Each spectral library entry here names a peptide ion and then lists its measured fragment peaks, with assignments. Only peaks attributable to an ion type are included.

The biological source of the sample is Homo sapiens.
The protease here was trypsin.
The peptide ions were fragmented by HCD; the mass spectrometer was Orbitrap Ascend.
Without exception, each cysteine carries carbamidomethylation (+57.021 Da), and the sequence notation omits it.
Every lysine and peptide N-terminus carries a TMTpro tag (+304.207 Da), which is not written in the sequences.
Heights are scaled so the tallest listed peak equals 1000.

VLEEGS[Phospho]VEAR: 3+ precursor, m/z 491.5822
158.092 : 44 <y1-NH3> | 175.119 : 172 <y1> | 215.139 : 36 <internal LE-CO> | 229.129 : 31 <y2-NH3> | 231.098 : 20 <internal EE-CO>
241.082 : 75 <internal EE-H2O> | 243.134 : 47 <internal LE> | 246.156 : 362 <y2> | 259.092 : 44 <internal EE> | 272.148 : 25 <y5-H3PO4^2+>
300.658 : 243 <y6-H3PO4^2+> | 305.214 : 109 <intact tag> | 357.188 : 68 <y3-H2O> | 358.172 : 17 <y3-NH3> | 375.198 : 440 <y3>
376.288 : 192 <a1> | 404.282 : 1000 <b1> | 474.267 : 88 <y4> | 489.371 : 29 <a2> | 517.367 : 667 <b2>
543.288 : 120 <y5-H3PO4> | 600.310 : 624 <y6-H3PO4> | 618.415 : 58 <a3> | 641.265 : 17 <y5> | 646.410 : 512 <b3>
698.286 : 21 <y6> | 729.352 : 347 <y7-H3PO4> | 747.458 : 16 <a4> | 775.452 : 85 <b4> | 809.319 : 34 <y7-H2O>
827.328 : 15 <y7> | 832.472 : 12 <b5> | 858.394 : 109 <y8-H3PO4> | 901.494 : 119 <b6-H3PO4> | 938.359 : 11 <y8-H2O>
ID confidence: high, 99%

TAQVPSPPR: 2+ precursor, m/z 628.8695
157.108 : 41 <y1-H2O> | 158.092 : 41 <y1-NH3> | 175.119 : 226 <y1> | 255.145 : 227 <y2-NH3> | 272.172 : 53 <y2>
299.172 : 30 <internal AQV> | 305.214 : 96 <intact tag> | 351.214 : 50 <y3-H2O> | 352.198 : 957 <y3-NH3> | 369.225 : 376 <y3>
378.267 : 50 <a1> | 406.262 : 237 <b1> | 439.230 : 34 <y4-NH3> | 456.257 : 48 <y4> | 477.300 : 179 <b2>
535.298 : 36 <y5-H2O> | 536.283 : 183 <y5-NH3> | 553.310 : 601 <y5> | 577.364 : 76 <a3> | 605.359 : 705 <b3>
619.863 : 218 <precursor-H2O^2+> | 620.355 : 64 <precursor-NH3^2+> | 635.353 : 29 <y6-NH3> | 652.378 : 164 <y6> | 676.432 : 165 <a4>
704.427 : 1000 <b4> | 780.437 : 163 <y7> | 801.481 : 36 <b5> | 851.473 : 427 <y8> | 860.516 : 87 <a6>
870.501 : 162 <b6-H2O> | 888.512 : 534 <b6> | 1065.585 : 37 <b8-NH3> | 1066.582 : 42 <b8-NH3 isotope>
ID confidence: high, 99%

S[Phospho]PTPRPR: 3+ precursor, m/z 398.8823
157.108 : 42 <y1-H2O> | 158.092 : 34 <y1-NH3> | 175.119 : 238 <y1> | 254.161 : 108 <y2-H2O> | 254.653 : 108 <y4-NH3^2+>
255.145 : 91 <y2-NH3> | 263.166 : 422 <y4^2+> | 272.171 : 278 <y2> | 304.684 : 33 <y5-H2O^2+> | 305.214 : 53 <intact tag>
313.690 : 27 <y5^2+> | 351.212 : 38 <internal PRP> | 353.211 : 105 <y6-H2O^2+> | 362.216 : 356 <y6^2+> | 366.223 : 1000 <precursor-H3PO4^3+>
411.245 : 44 <y3-NH3> | 507.313 : 23 <y4-H2O> | 508.299 : 614 <y4-NH3> | 525.325 : 231 <y4> | 572.336 : 52 <b3-H3PO4>
609.346 : 131 <y5-NH3> | 626.373 : 58 <y5> | 705.416 : 22 <y6-H2O> | 706.398 : 39 <y6-NH3> | 723.426 : 47 <y6>
ID confidence: high, 99%